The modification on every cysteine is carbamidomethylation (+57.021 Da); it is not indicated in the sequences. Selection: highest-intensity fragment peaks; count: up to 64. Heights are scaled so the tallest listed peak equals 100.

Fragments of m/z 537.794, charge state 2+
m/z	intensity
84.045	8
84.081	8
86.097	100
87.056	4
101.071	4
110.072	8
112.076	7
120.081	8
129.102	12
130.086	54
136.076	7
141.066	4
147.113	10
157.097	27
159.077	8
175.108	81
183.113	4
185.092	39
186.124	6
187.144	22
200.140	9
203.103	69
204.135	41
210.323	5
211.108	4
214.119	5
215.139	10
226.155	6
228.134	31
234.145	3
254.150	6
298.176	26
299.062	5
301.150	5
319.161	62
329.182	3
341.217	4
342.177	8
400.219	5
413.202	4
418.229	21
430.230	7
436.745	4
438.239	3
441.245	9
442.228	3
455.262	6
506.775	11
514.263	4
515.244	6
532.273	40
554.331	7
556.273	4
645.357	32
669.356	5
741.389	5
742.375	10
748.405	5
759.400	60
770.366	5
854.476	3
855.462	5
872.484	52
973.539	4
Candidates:
1. TTLNINVN(deam)GK, 0.99
Modified residues: deamidation on N8 | Matched intensity: 84% | Bonds covered: 9 of 9 | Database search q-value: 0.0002 | Source protein: (2Fe-2S)-binding protein (coxS2, Q0KDS3) | Location: 2-11 | Order not shown by the fragments: none
Peak annotations:
K-NH3 immonium: 84.081
L/I immonium: 86.097
N immonium: 87.056
y1-H2O+: 129.102
y1-NH3+: 130.086
y1+: 147.113
a2+: 175.108
b2-H2O+: 185.092
y2-H2O+: 186.124
internal TL-CO: 187.144
internal LN-CO: 200.140
b2+: 203.103
y2+: 204.135
internal NV: 214.119
internal TL: 215.139
internal LN: 228.134
b3-H2O+: 298.176
y3-H2O+: 301.150
y3+: 319.161
internal TLN: 329.182
internal LNI: 341.217
internal NIN: 342.177
y4-H2O+: 400.219
b4-NH3+: 413.202
y4+: 418.229
b4+: 430.230
y8++: 436.745
internal NINV: 441.245
internal INVN(deam): 442.228
internal LNIN: 455.262
y5-NH3+: 515.244
y5+: 532.273
y6+: 645.357
y7-NH3+: 742.375
y7+: 759.400
y8-NH3+: 855.462
y8+: 872.484
y9+: 973.539

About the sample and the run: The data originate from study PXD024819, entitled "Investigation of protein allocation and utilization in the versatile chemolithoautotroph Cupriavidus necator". In terms of species, the sample is from Cupriavidus necator H16. Sample conditions: strain: H16 (DSM 428); genome: GCA_000009285.2; material: whole cells; setting: chemostat steady state; medium: minimal medium, ammonium limitation (fructose carbon source); dilution rate: 0.20 per hour. The peptides result from digestion with trypsin. The measurements used Q Exactive HF as the mass spectrometer and HCD for fragmentation.